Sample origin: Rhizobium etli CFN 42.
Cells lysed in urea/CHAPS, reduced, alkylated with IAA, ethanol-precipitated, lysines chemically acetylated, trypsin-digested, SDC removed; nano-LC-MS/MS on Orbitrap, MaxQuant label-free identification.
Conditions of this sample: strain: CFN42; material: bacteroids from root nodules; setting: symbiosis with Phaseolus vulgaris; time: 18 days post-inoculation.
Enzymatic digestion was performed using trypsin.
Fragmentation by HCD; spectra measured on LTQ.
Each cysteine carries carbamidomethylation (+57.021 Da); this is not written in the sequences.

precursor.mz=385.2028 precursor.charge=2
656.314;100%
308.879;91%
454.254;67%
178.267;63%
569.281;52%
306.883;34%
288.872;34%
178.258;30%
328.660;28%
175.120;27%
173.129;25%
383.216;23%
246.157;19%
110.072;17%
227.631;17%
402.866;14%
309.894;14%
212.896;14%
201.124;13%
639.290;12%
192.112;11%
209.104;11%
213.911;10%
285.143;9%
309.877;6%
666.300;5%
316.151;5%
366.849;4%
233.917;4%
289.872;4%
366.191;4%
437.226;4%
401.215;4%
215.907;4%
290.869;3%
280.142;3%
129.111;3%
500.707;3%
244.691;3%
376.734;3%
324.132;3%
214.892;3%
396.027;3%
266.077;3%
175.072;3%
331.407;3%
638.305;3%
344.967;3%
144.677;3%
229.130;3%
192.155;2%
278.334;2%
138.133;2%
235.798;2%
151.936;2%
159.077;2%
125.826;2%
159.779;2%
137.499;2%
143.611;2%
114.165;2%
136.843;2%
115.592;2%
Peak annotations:
* 656.314 = y6
* 454.254 = y4
* 569.281 = y5
* 328.660 = y6^2
* 175.120 = y1
* 173.129 = a2
* 383.216 = y3
* 246.157 = y2
* 110.072 = imm. H
* 227.631 = y4^2
* 201.124 = b2
* 639.290 = y6-NH3
* 209.104 = internal AH
* 285.143 = y5^2
* 316.151 = b3
* 366.191 = y3-NH3
* 437.226 = y4-NH3
* 280.142 = internal AHA
* 324.132 = internal DAH
* 638.305 = y6-H2O
* 229.130 = y2-NH3
Possible peptides:
1) LSDAHAR	very strong
Chemical formula: C31H52N12O11
Monoisotopic mass: 768.3879 Da
Precursor mass error: +4.1 ppm
Backbone bonds with an ion: 6 of 6
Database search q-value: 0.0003
Taxon: Rhizobium etli
Neutral mass: 768.391 Da